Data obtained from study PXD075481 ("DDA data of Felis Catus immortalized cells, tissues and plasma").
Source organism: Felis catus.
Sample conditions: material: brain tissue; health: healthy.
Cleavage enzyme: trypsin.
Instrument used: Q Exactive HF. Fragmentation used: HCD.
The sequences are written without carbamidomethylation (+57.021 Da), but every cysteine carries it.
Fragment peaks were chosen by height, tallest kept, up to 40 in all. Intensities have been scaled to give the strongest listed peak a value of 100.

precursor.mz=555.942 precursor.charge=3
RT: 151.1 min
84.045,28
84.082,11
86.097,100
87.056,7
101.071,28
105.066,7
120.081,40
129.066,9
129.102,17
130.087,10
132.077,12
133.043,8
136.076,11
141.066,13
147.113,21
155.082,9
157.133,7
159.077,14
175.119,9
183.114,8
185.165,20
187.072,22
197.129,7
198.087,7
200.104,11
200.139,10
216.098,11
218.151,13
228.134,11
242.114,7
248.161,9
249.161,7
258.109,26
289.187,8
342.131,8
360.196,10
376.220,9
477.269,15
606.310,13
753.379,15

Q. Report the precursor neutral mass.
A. Applying (m/z − 1.00728) × 3 yields 1664.804 Da.

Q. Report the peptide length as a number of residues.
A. 17 residues long.

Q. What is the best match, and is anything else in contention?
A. ADALQAGASQFETSAAK
Certainty: very strong, 99%
Lower-ranked matches: -

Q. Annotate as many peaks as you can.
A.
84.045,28 imm. E-H2O
84.082,11 imm. K-NH3
86.097,100 imm. L/I
87.056,7 ?
101.071,28 imm. Q
105.066,7 ?
120.081,40 imm. F
129.066,9 int. AG
129.102,17 y1-H2O
130.087,10 y1-NH3
132.077,12 ?
133.043,8 ?
136.076,11 ?
141.066,13 ?
147.113,21 y1
155.082,9 ?
157.133,7 ?
159.077,14 a2
175.119,9 ?
183.114,8 ?
185.165,20 ?
187.072,22 b2
197.129,7 ?
198.087,7 int. SQ-H2O
200.104,11 int. QA
200.139,10 y2-H2O
216.098,11 int. SQ
218.151,13 y2
228.134,11 ?
242.114,7 ?
248.161,9 ?
249.161,7 ?
258.109,26 b3
289.187,8 y3
342.131,8 ?
360.196,10 ?
376.220,9 y4
477.269,15 y5
606.310,13 y6
753.379,15 y7

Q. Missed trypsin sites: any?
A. Zero.

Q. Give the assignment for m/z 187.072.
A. The identity of the m/z 187.072 peak is b2: the first 2 residues (AD), charge 1+.

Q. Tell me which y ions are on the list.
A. y1, y2, y3, y4, y5, y6 and y7.